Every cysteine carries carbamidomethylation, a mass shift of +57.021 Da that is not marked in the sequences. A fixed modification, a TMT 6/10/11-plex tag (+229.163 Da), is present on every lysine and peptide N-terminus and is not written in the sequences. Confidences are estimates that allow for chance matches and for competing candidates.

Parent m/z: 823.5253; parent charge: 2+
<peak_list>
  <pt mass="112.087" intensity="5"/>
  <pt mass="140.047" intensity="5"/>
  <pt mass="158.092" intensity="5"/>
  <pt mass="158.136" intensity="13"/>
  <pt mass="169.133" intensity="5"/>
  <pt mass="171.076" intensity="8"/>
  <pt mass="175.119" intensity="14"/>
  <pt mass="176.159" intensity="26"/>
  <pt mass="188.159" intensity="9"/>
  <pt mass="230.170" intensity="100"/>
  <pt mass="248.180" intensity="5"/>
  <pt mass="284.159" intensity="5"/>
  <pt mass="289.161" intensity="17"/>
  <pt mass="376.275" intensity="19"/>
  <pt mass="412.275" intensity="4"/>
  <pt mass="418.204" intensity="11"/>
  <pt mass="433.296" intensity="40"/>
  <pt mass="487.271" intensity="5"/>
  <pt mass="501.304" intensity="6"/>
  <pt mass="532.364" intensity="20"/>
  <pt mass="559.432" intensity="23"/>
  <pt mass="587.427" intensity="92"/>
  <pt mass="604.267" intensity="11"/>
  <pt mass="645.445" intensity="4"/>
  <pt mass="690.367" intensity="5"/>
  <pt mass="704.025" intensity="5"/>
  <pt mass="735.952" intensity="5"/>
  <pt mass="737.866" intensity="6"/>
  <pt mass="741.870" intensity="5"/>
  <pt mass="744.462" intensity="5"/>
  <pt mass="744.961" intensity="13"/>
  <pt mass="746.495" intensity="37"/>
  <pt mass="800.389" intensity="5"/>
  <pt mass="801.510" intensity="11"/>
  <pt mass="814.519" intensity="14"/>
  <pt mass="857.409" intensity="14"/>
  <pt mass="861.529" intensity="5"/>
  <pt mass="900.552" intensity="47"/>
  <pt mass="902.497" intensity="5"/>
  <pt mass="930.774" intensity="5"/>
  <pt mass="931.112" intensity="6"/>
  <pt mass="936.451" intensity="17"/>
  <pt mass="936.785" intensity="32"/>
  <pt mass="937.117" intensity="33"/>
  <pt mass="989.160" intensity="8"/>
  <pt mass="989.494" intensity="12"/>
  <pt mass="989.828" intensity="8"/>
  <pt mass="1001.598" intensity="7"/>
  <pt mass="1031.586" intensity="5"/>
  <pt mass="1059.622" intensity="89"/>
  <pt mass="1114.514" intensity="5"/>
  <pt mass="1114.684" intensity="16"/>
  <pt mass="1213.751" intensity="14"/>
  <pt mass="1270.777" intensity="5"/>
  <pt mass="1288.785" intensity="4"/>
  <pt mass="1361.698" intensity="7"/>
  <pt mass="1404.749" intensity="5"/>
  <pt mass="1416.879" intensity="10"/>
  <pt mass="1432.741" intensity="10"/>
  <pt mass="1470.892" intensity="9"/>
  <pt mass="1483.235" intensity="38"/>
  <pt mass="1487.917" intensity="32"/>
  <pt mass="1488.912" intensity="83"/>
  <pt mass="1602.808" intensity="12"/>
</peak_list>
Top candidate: KPTDTIVGK
Conf.: confident
Next best: none
Precursor error: -1.4 ppm; Explained intensity: 49%; Cleavages seen: 7 of 8; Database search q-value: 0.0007; Protein: Vinculin (NEMVEDRAFT_v1g245872, A7SKI3); Residues: 377-385; Observed mass: 1645.036 Da; Order taken from the database: P2-T3
Peak annotations: 376.275 = y1; 433.296 = y2; 532.364 = y3; 645.445 = y4; 746.495 = y5; 861.529 = y6; 1059.622 = y8; 587.427 = b1; 900.552 = b4; 1001.598 = b5; 501.304 = b5(2+); 1114.684 = b6; 1213.751 = b7; 1270.777 = b8; 559.432 = a1; 814.519 = p-18(2+); 230.170 = cleaved tag

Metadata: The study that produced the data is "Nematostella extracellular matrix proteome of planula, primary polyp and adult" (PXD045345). Species: Nematostella vectensis. The sample: material: decellularized mesoglea (extracellular matrix). Peptides were produced with trypsin as the protease. Instrument for these spectra: Q Exactive.